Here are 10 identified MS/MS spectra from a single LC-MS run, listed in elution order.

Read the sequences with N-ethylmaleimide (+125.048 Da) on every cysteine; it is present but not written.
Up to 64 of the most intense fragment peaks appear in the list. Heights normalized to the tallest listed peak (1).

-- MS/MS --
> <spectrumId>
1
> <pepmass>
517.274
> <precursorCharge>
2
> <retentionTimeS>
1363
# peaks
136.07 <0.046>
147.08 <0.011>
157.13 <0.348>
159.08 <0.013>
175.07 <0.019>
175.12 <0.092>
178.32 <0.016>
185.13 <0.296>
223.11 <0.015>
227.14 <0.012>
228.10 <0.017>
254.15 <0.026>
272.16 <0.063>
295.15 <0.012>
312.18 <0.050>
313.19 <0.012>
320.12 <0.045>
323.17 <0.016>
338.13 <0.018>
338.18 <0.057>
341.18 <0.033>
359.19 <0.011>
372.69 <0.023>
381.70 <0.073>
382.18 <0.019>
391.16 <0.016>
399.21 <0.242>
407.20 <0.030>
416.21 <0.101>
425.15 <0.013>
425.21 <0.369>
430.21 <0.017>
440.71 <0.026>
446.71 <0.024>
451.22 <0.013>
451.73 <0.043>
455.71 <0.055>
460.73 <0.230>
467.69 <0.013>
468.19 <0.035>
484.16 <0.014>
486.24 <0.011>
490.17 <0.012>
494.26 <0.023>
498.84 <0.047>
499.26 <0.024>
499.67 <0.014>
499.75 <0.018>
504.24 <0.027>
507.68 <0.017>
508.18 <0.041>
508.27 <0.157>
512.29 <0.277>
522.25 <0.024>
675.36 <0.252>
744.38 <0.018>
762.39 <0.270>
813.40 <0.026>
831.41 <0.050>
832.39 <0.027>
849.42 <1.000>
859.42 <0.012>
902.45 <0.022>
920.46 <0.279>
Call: LASSYISHR
Match confidence: 99%
Alternatives: none found
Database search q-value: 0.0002 | Species: Rhodotorula toruloides | Neutral mass: 1032.533 Da
Matched peaks:
* 136.07 = imm. Y
* 147.08 = int(SS-CO)
* 157.13 = a2+
* 159.08 = int(AS)
* 175.07 = int(SS)
* 175.12 = y1+
* 185.13 = b2+
* 254.15 = b3-H2O+
* 272.16 = b3+
* 295.15 = y2-NH3+
* 312.18 = y2+
* 320.12 = int(SSY-H2O)
* 338.13 = int(SSY)
* 338.18 = y5++
* 341.18 = b4-H2O+
* 359.19 = b4+
* 372.69 = y6-H2O++
* 381.70 = y6++
* 382.18 = y3-NH3+
* 399.21 = y3+
* 416.21 = y7-H2O++
* 425.21 = y7++
* 451.22 = int(SSYI)
* 451.73 = y8-H2O++
* 460.73 = y8++
* 504.24 = b5-H2O+
* 508.27 = p-H2O++
* 512.29 = y4+
* 522.25 = b5+
* 675.36 = y5+
* 744.38 = y6-H2O+
* 762.39 = y6+
* 831.41 = y7-H2O+
* 832.39 = y7-NH3+
* 849.42 = y7+
* 859.42 = b8+
* 902.45 = y8-H2O+
* 920.46 = y8+

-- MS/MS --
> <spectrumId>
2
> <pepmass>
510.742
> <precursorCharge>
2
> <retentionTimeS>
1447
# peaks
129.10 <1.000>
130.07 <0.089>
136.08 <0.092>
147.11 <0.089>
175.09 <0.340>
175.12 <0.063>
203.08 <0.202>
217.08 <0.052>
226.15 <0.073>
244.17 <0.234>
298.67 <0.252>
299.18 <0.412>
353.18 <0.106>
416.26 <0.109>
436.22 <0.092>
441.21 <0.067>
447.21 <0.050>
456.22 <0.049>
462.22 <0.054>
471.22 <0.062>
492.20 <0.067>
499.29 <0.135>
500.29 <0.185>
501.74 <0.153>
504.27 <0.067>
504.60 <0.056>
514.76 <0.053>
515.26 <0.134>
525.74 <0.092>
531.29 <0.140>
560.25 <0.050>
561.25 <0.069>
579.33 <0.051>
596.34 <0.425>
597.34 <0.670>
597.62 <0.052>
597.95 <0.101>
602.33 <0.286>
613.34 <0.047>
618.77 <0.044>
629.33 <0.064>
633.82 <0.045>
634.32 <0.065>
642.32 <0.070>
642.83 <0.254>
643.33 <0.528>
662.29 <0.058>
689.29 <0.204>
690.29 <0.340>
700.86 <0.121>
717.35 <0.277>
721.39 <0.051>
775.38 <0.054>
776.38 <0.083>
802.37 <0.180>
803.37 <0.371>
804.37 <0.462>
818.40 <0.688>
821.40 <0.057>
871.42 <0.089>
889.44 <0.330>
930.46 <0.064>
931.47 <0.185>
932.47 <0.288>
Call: MATDADIQR
Match confidence: 99%
Alternatives: none found
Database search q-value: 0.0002 | Neutral mass: 1019.469 Da
Matched peaks:
* 175.09 = a2+
* 175.12 = y1+
* 203.08 = b2+
* 416.26 = y3+
* 436.22 = y8-H2O++
* 501.74 = p-H2O++
* 531.29 = y4+
* 602.33 = y5+
* 717.35 = y6+
* 818.40 = y7+
* 871.42 = y8-H2O+
* 889.44 = y8+
Apparently also in the isolation window: SSNRDELKPPSAPK, charge 3, m/z 509.27; its peaks: y1+ 147.11, y2+ 244.17, y5+ 499.29, b5+ 560.25, y6+ 596.34, b6+ 689.29, b7+ 802.37, b8+ 930.46

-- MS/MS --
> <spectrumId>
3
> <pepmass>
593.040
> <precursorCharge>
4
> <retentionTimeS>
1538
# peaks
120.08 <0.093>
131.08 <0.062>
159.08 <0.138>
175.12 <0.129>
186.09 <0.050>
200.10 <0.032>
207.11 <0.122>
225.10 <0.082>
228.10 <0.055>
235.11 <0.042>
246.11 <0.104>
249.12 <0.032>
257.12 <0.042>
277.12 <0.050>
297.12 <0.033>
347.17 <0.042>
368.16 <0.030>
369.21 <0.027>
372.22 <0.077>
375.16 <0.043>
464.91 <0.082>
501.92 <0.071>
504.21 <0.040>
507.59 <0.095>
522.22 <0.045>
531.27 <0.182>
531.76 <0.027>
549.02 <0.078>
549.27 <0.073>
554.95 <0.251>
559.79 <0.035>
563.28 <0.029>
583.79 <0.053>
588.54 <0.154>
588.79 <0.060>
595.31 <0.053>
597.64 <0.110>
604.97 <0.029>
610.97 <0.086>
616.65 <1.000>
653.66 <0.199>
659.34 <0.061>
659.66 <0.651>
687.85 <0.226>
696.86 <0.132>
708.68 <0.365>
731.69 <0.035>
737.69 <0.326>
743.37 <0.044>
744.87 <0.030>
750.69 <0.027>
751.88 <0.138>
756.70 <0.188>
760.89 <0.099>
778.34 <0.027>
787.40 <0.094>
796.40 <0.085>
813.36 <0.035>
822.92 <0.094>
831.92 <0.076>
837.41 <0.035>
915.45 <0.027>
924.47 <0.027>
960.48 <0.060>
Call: TGSFEGQAAQGGAAGEGRPPRPDR
Match confidence: 99%
Alternatives: none found
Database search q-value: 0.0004 | Neutral mass: 2368.131 Da
Matched peaks:
* 120.08 = imm. F
* 131.08 = a2+
* 159.08 = b2+
* 175.12 = y1+
* 186.09 = int(GQ)
* 200.10 = int(QA)
* 207.11 = int(SF-CO)
* 228.10 = b3-H2O+
* 235.11 = int(SF)
* 246.11 = b3+
* 249.12 = int(FE-CO)
* 257.12 = int(GQA)
* 277.12 = int(FE)
* 369.21 = y6++
* 375.16 = b4-H2O+
* 464.91 = y14+++
* 504.21 = b5-H2O+
* 507.59 = y15+++
* 522.22 = b5+
* 531.27 = y16+++
* 531.76 = y21++++
* 554.95 = y17+++
* 559.79 = y10-H2O++
* 588.54 = p-H2O++++
* 588.79 = p-NH3++++
* 595.31 = y11-H2O++
* 597.64 = y18+++
* 616.65 = y19+++
* 659.34 = y13-H2O++
* 659.66 = y20+++
* 687.85 = y14-H2O++
* 696.86 = y14++
* 708.68 = y21+++
* 737.69 = y22+++
* 751.88 = y15-H2O++
* 756.70 = y23+++
* 760.89 = y15++
* 778.34 = b8+
* 787.40 = y16-H2O++
* 796.40 = y16++
* 822.92 = y17-H2O++
* 831.92 = y17++
* 915.45 = y19-H2O++
* 924.47 = y19++

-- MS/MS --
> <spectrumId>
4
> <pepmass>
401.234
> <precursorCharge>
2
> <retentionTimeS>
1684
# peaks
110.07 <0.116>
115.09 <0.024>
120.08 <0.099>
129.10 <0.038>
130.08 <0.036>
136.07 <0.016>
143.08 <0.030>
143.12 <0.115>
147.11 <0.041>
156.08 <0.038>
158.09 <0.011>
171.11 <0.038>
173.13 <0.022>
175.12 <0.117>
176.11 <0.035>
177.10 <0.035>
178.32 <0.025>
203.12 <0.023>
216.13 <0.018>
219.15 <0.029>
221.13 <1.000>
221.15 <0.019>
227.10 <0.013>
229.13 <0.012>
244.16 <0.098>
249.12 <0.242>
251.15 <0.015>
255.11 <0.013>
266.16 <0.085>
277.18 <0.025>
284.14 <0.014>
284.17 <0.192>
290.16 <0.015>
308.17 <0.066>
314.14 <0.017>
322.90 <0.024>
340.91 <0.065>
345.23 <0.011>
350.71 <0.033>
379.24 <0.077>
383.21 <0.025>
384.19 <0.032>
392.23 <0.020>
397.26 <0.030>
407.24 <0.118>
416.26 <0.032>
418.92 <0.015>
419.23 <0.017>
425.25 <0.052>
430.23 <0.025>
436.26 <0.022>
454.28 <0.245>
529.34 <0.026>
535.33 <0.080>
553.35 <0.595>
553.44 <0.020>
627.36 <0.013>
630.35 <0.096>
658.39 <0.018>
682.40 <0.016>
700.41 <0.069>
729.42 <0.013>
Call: TFVGLHK
Match confidence: 99%
Alternatives: none found
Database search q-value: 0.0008 | Neutral mass: 800.453 Da
Matched peaks:
* 110.07 = imm. H
* 120.08 = imm. F
* 129.10 = y1-H2O+
* 130.08 = y1-NH3+
* 143.12 = int(GL-CO)
* 147.11 = y1+
* 171.11 = int(GL)
* 221.13 = a2+
* 249.12 = b2+
* 251.15 = int(LH)
* 266.16 = y2-H2O+
* 277.18 = y5++
* 284.17 = y2+
* 308.17 = int(GLH)
* 350.71 = y6++
* 379.24 = y3-H2O+
* 392.23 = p-H2O++
* 397.26 = y3+
* 407.24 = int(VGLH)
* 436.26 = y4-H2O+
* 454.28 = y4+
* 553.35 = y5+
* 700.41 = y6+

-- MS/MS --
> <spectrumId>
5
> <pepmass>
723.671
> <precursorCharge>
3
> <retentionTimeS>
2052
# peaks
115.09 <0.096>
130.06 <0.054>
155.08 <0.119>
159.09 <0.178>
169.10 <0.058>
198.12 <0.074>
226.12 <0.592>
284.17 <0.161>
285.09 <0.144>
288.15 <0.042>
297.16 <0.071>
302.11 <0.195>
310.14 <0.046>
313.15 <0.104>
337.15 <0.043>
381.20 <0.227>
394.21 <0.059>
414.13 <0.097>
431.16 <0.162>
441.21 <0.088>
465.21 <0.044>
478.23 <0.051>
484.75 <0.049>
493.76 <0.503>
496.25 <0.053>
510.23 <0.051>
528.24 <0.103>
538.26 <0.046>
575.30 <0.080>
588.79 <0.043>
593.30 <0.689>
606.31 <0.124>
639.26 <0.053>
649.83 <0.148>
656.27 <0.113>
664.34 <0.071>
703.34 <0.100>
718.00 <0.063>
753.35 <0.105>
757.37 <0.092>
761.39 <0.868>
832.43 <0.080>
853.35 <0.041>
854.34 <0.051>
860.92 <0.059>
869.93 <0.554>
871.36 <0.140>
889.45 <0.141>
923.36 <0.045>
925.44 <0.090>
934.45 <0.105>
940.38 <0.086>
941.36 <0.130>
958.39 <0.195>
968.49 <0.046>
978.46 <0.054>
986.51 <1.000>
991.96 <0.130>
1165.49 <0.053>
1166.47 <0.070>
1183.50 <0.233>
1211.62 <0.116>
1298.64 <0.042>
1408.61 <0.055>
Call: WDEPQSQSPQPGAPAPPDHK
Match confidence: 99%
Alternatives: none found
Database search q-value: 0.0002 | Neutral mass: 2167.991 Da
Matched peaks:
* 155.08 = int(PG)
* 159.09 = imm. W
* 169.10 = int(AP)
* 198.12 = int(PQ-CO)
* 226.12 = int(PQ)
* 284.17 = y2+
* 288.15 = y5-H2O++
* 297.16 = y5++
* 302.11 = b2+
* 310.14 = int(PPD)
* 313.15 = int(PQS)
* 381.20 = y7++
* 394.21 = int(PGAPA)
* 431.16 = b3+
* 441.21 = int(PQSQ)
* 478.23 = int(PAPPD)
* 484.75 = y10-H2O++
* 493.76 = y10++
* 496.25 = y4+
* 528.24 = int(PQSQS)
* 575.30 = y5-H2O+
* 593.30 = y5+
* 606.31 = y12++
* 649.83 = y13++
* 656.27 = b5+
* 664.34 = y6+
* 718.00 = p-NH3+++
* 757.37 = y15++
* 761.39 = y7+
* 832.43 = y8+
* 853.35 = b7-H2O+
* 854.34 = b7-NH3+
* 860.92 = y17-H2O++
* 869.93 = y17++
* 871.36 = b7+
* 889.45 = y9+
* 925.44 = y18-H2O++
* 934.45 = y18++
* 940.38 = b8-H2O+
* 941.36 = b8-NH3+
* 958.39 = b8+
* 968.49 = y10-H2O+
* 986.51 = y10+
* 991.96 = y19++
* 1165.49 = b10-H2O+
* 1166.47 = b10-NH3+
* 1183.50 = b10+
* 1211.62 = y12+
* 1298.64 = y13+
* 1408.61 = b13+

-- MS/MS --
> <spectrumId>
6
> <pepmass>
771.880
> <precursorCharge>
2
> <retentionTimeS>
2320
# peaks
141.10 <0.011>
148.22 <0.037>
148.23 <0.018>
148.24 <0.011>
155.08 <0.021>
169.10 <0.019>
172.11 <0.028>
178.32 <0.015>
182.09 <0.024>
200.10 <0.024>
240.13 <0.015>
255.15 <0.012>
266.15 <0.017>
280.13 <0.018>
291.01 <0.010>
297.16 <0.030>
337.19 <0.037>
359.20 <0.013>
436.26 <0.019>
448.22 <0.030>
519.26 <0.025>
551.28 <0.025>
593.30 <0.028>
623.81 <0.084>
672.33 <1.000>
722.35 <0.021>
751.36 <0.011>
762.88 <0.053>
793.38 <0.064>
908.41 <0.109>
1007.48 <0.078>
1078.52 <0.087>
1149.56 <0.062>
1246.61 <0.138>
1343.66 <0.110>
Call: QAPPAAVDAEYASPR
Match confidence: 99%
Alternatives: none found
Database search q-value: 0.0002 | Neutral mass: 1541.745 Da
Matched peaks:
* 141.10 = int(AP-CO)
* 169.10 = int(AP)
* 172.11 = a2+
* 182.09 = b2-H2O+
* 200.10 = b2+
* 240.13 = int(PAA)
* 255.15 = y2-NH3+
* 266.15 = int(APP)
* 280.13 = b3-NH3+
* 297.16 = b3+
* 337.19 = int(APPA)
* 359.20 = y3+
* 436.26 = int(PPAAV)
* 448.22 = b5-NH3+
* 519.26 = b6-NH3+
* 551.28 = int(PPAAVD)
* 593.30 = y5+
* 623.81 = y12++
* 672.33 = y13++
* 722.35 = y6+
* 762.88 = p-H2O++
* 793.38 = y7+
* 908.41 = y8+
* 1007.48 = y9+
* 1078.52 = y10+
* 1149.56 = y11+
* 1246.61 = y12+
* 1343.66 = y13+

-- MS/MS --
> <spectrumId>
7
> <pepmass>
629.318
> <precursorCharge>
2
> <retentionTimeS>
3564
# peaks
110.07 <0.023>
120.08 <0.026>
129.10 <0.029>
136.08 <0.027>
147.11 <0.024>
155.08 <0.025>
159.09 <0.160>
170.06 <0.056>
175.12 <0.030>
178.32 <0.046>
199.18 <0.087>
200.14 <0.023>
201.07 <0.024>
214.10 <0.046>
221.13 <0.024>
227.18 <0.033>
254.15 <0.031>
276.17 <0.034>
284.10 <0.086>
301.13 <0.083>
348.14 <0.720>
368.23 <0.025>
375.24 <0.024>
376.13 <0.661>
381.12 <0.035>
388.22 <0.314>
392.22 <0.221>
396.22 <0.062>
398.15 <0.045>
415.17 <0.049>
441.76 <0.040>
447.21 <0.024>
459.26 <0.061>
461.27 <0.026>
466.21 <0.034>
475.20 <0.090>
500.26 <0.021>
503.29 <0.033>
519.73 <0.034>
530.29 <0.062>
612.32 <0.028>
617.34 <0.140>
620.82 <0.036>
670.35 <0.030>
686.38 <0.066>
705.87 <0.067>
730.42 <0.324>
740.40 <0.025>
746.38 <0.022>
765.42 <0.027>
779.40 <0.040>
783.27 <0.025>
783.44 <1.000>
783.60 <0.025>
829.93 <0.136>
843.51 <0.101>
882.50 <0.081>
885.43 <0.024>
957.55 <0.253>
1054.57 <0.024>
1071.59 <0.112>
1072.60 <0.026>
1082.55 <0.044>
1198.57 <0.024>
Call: CFVPGVAAPGSK
Match confidence: 99%
Alternatives: none found
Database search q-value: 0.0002 | Neutral mass: 1256.621 Da
Matched peaks:
* 120.08 = imm. F
* 129.10 = y1-H2O+
* 147.11 = y1+
* 155.08 = int(PG)
* 201.07 = a1+
* 254.15 = int(VPG)
* 348.14 = a2+
* 376.13 = b2+
* 388.22 = y4+
* 392.22 = y9++
* 396.22 = int(PGVAA)
* 441.76 = y10++
* 447.21 = a3+
* 459.26 = y5+
* 475.20 = b3+
* 530.29 = y6+
* 686.38 = y8+
* 783.44 = y9+
* 882.50 = y10+
Apparently also in the isolation window: WNNILNQVTR, charge 2, m/z 629.34; its peaks: y1+ 175.12, y2+ 276.17, b2+ 301.13, y3+ 375.24, b3+ 415.17, y4+ 503.29, y5+ 617.34, y6+ 730.42, y7+ 843.51, y8+ 957.55, y9+ 1071.59

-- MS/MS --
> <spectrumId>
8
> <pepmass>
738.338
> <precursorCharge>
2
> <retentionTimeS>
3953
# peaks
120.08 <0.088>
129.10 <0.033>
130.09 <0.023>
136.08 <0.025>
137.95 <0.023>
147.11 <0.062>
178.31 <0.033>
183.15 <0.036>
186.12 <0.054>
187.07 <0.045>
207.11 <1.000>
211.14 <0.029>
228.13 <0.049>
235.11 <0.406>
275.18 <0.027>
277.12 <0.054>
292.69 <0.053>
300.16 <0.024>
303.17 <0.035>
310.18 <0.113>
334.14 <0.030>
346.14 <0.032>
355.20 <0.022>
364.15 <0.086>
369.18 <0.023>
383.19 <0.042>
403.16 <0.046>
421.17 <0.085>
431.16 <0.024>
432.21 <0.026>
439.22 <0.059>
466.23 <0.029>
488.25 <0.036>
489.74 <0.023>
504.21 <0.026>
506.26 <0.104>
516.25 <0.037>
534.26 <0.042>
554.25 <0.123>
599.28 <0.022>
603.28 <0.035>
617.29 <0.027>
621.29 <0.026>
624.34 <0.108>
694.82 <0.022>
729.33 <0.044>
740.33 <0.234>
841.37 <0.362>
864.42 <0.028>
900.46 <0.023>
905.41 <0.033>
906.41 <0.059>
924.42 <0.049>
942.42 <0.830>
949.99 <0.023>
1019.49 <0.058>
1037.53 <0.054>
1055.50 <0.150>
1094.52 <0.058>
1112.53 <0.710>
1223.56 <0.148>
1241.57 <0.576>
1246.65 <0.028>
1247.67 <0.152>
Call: SFEGLTTWDEYK
Match confidence: 99%
Alternatives: none found
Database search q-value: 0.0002 | Neutral mass: 1474.661 Da
Matched peaks:
* 120.08 = imm. F
* 129.10 = y1-H2O+
* 130.09 = y1-NH3+
* 136.08 = imm. Y
* 147.11 = y1+
* 187.07 = int(EG)
* 207.11 = a2+
* 235.11 = b2+
* 277.12 = int(FE)
* 300.16 = int(EGL)
* 310.18 = y2+
* 334.14 = int(FEG)
* 346.14 = b3-H2O+
* 364.15 = b3+
* 403.16 = b4-H2O+
* 421.17 = b4+
* 431.16 = int(WDE)
* 439.22 = y3+
* 504.21 = int(TTWD)
* 506.26 = a5+
* 516.25 = b5-H2O+
* 534.26 = b5+
* 554.25 = y4+
* 617.29 = b6-H2O+
* 621.29 = y10++
* 694.82 = y11++
* 729.33 = p-H2O++
* 740.33 = y5+
* 841.37 = y6+
* 942.42 = y7+
* 1055.50 = y8+
* 1094.52 = y9-H2O+
* 1112.53 = y9+
* 1223.56 = y10-H2O+
* 1241.57 = y10+

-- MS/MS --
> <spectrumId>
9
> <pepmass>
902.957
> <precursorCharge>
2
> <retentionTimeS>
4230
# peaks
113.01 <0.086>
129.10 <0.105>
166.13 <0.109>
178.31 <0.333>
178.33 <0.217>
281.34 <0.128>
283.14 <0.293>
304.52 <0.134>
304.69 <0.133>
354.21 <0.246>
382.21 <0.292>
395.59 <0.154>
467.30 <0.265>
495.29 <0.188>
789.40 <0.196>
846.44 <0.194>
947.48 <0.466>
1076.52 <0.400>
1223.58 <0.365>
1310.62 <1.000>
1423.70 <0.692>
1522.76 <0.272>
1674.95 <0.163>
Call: GPGAVLSFETGDVALSER
Match confidence: 90%
Alternatives: none found
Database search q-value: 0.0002 | Neutral mass: 1803.899 Da
Matched peaks:
* 283.14 = b4+
* 354.21 = a5+
* 382.21 = b5+
* 467.30 = a6+
* 495.29 = b6+
* 789.40 = y7+
* 846.44 = y8+
* 947.48 = y9+
* 1076.52 = y10+
* 1223.58 = y11+
* 1310.62 = y12+
* 1423.70 = y13+
* 1522.76 = y14+

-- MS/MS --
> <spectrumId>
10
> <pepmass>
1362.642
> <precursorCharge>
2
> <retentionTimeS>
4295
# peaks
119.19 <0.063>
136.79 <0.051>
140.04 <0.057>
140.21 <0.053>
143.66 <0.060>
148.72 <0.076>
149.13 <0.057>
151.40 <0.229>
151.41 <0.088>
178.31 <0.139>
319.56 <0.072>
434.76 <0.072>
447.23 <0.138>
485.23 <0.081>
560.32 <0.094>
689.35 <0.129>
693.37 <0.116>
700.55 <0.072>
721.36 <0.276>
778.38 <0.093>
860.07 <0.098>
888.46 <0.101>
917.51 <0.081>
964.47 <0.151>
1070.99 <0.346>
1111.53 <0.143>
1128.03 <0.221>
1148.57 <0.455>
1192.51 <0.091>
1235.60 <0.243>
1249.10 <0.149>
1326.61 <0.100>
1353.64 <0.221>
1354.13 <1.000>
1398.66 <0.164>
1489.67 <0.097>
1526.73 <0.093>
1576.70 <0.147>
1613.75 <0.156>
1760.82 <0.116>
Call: NILENHGWFSQYSPYQAEISQGR
Match confidence: 99%
Alternatives: none found
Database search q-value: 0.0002 | Neutral mass: 2723.269 Da
Matched peaks:
* 447.23 = y4+
* 560.32 = y5+
* 689.35 = y6+
* 693.37 = a6+
* 721.36 = b6+
* 778.38 = b7+
* 888.46 = y8+
* 964.47 = b8+
* 1070.99 = y18++
* 1111.53 = b9+
* 1128.03 = y19++
* 1148.57 = y10+
* 1192.51 = y20++
* 1235.60 = y11+
* 1249.10 = y21++
* 1326.61 = b11+
* 1353.64 = p-H2O++
* 1354.13 = p-NH3++
* 1398.66 = y12+
* 1489.67 = b12+
* 1526.73 = y13+
* 1576.70 = b13+
* 1613.75 = y14+
* 1760.82 = y15+

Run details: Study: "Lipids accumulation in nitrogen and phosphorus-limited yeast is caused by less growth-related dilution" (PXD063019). The study's record names Yarrowia lipolytica and Rhodotorula toruloides. Sample details: strain: IFO0880; material: cells; method: label-free data-dependent acquisition, Orbitrap Fusion Lumos. Proteins were subjected to digestion with trypsin. Precursors were fragmented using HCD.